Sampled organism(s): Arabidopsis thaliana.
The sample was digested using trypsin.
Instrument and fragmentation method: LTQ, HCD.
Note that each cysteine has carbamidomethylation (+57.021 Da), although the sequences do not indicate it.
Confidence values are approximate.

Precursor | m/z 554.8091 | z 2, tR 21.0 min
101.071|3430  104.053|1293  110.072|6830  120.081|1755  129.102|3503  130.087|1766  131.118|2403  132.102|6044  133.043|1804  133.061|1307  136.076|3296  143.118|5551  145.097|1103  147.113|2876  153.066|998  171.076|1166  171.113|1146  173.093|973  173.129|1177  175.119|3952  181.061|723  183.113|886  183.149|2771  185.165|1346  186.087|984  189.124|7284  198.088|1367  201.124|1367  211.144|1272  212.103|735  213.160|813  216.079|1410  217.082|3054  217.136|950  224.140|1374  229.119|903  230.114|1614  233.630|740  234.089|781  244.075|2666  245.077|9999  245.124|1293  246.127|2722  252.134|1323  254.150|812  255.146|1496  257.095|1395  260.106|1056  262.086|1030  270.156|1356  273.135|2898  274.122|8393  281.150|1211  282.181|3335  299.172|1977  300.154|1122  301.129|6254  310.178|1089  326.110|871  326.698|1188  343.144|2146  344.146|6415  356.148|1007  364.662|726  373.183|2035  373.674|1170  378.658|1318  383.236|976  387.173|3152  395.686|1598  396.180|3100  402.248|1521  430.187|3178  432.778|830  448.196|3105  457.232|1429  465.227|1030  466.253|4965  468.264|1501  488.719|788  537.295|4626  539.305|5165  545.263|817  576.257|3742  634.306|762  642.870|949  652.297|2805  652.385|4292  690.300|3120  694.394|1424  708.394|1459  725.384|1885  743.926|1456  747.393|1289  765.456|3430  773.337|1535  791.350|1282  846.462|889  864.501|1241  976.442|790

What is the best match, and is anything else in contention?
DEVIIHNIR
How sure: secure

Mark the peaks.
- imm H, 110.07
- y1, 175.12
- a2, 217.08
- b2, 245.08
- y4(2+), 270.16
- y5(2+), 326.70
- b3, 344.15
- y6(2+), 383.24
- y3, 402.25
- y7(2+), 432.78
- b4, 457.23
- y4, 539.31
- y5, 652.39

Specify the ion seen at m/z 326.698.
m/z 326.698 is y5(2+): the last 5 residues (IHNIR), charge 2+.

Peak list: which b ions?
b2, b3 and b4.

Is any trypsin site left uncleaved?
Zero.